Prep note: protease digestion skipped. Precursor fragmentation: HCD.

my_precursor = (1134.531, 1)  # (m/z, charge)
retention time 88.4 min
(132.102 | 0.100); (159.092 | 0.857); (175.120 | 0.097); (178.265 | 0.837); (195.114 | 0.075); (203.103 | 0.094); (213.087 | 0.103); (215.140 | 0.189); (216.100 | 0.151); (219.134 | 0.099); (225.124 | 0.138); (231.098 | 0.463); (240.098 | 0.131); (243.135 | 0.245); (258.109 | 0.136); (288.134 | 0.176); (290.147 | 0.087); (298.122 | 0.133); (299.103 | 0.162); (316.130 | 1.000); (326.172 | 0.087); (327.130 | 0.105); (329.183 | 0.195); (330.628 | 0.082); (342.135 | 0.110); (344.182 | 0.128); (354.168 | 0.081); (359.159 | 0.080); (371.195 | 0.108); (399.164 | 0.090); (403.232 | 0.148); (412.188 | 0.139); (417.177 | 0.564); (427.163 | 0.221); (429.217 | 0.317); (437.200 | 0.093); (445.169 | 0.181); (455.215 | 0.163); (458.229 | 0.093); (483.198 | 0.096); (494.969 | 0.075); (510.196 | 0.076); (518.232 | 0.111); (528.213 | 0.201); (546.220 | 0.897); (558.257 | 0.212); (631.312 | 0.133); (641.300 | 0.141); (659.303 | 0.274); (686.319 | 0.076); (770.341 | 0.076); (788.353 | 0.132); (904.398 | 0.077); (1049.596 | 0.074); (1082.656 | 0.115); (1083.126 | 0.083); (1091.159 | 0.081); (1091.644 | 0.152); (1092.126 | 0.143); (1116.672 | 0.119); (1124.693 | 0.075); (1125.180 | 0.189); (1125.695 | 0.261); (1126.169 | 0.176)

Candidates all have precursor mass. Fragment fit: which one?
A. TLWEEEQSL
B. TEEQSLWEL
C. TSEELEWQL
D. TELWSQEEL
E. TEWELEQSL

The peptide is TEWELEQSL (E). b and y ions matched: 5 for A, 2 for B, 1 for C, 3 for D and 7 for E.

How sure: confident
Fragment ions: 546.220: b4; 159.092: W immonium; 417.177: b3; 231.098: b2; 429.217: internal WEL; 659.303: b5; 427.163: internal EWE-H2O; 558.257: internal EWEL; 528.213: b4-H2O; 329.183: y3-H2O; 445.169: internal EWE; 641.300: b5-H2O; 631.312: a5; 788.353: b6; 371.195: internal LEQ; 132.102: y1; 219.134: y2; 203.103: a2; 458.229: y4-H2O; 770.341: b6-H2O